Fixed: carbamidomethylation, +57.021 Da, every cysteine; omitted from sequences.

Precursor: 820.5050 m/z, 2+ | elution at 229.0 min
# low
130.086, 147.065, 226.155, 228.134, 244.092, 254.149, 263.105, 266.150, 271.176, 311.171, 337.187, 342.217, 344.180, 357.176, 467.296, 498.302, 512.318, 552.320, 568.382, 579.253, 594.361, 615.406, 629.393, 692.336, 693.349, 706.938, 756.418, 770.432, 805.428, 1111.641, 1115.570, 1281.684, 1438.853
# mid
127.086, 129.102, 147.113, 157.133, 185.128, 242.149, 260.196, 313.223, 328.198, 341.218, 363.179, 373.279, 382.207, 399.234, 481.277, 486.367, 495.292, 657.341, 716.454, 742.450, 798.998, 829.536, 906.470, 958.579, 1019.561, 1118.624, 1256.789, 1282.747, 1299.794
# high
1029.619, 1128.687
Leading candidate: IAGVK(carb)VAEITELILK - very likely or (carb)-IAGVKVAEITELILK - long shot
Same sequence; the site is what is uncertain.
Modified residues: carbamylation on K5
Elemental formula: C75H134N18O22
Calculated mass: 1638.9920 Da
Precursor mass error: +2.1 ppm
Explained intensity: 63%
Protein: Exosome complex component RRP45 (EXOSC9, Q06265)
Species: Homo sapiens
Precursor neutral mass: 1638.995 Da
Stretches of unproven order: I1-A2
Matched peaks (first sequence):
y1-H2O 129.10
y1-NH3 130.09
y1 147.11
a2 157.13
b2 185.13
int. AGV 228.13
b3 242.15
y2 260.20
int. VK(carb) 271.18
a4 313.22
int. GVK(carb) 328.20
b4 341.22
int. EIT 344.18
y3 373.28
int. AGVK(carb) 399.23
y4 486.37
b5-NH3 495.29
b5 512.32
b6-NH3 594.36
y5 615.41
y6 716.45
y7 829.54
y8 958.58
y9 1029.62
y10 1128.69
y11 1299.79
y13-NH3 1438.85

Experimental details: Sample species: Homo sapiens. Conditions of this sample: strain: LoVo. Enzymatic digestion was performed using trypsin. Precursors were fragmented using HCD.